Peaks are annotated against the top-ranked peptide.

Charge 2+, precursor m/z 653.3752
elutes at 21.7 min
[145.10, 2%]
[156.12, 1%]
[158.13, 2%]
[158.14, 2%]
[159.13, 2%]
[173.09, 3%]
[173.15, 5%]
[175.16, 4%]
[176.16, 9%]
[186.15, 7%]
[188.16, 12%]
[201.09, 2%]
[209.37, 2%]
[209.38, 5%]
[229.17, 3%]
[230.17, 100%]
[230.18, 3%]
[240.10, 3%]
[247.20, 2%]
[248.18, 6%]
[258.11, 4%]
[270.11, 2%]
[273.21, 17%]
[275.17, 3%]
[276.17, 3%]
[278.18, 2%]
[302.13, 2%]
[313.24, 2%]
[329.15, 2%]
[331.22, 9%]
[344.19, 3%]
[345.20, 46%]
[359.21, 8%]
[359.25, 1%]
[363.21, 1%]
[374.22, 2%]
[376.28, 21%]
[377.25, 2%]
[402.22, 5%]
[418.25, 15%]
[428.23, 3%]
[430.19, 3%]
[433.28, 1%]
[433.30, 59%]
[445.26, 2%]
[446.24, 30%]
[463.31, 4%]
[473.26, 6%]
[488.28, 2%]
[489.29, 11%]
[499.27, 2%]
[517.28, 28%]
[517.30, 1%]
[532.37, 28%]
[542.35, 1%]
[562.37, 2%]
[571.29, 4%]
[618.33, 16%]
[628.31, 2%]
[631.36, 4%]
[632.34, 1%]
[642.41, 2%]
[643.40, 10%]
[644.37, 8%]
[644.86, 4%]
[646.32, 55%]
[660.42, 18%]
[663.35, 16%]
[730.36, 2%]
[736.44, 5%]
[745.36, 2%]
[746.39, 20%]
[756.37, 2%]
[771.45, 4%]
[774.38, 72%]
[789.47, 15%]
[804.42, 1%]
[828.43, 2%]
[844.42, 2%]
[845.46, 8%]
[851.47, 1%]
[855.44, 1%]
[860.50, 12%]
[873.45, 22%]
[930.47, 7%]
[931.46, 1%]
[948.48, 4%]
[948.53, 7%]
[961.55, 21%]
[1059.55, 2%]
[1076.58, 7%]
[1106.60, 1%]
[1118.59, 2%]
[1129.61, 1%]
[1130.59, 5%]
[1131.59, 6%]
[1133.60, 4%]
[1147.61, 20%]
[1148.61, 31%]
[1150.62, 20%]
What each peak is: 376.28 is y1 | 433.30 is y2 | 532.37 is y3 | 660.42 is y4 | 789.47 is y5 | 860.50 is y6 | 961.55 is y7 | 345.20 is b1 | 446.24 is b2 | 517.28 is b3 | 646.32 is b4 | 774.38 is b5 | 873.45 is b6 | 930.47 is b7 | 359.25 is y1-NH3 | 642.41 is y4-H2O | 643.40 is y4-NH3 | 771.45 is y5-H2O | 428.23 is b2-H2O | 499.27 is b3-H2O | 628.31 is b4-H2O | 756.37 is b5-H2O | 855.44 is b6-H2O | 418.25 is a2 | 489.29 is a3 | 618.33 is a4 | 746.39 is a5 | 845.46 is a6 | 644.37 is prec-H2O²⁺ | 644.86 is prec-NH3²⁺ | 145.10 is internal TA-CO | 173.09 is internal TA | 201.09 is internal AE | 240.10 is internal EQ-H2O | 258.11 is internal EQ | 302.13 is internal TAE | 329.15 is internal AEQ | 430.19 is internal TAEQ | 230.17 is whole tag
Top candidate: [TMT6plex]-DTAEQVGK[TMT6plex]
Assignment confidence: confident
Precursor mass error: +1.3 ppm
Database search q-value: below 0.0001
Organism: Homo sapiens
Precursor neutral mass: 1304.736 Da
Order taken from the database: none

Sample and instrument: The sample was sourced from Homo sapiens. Sample details: run type: fraction series; material: cells; fraction: 2. Proteins were digested with trypsin. Setup: Q Exactive HF, HCD.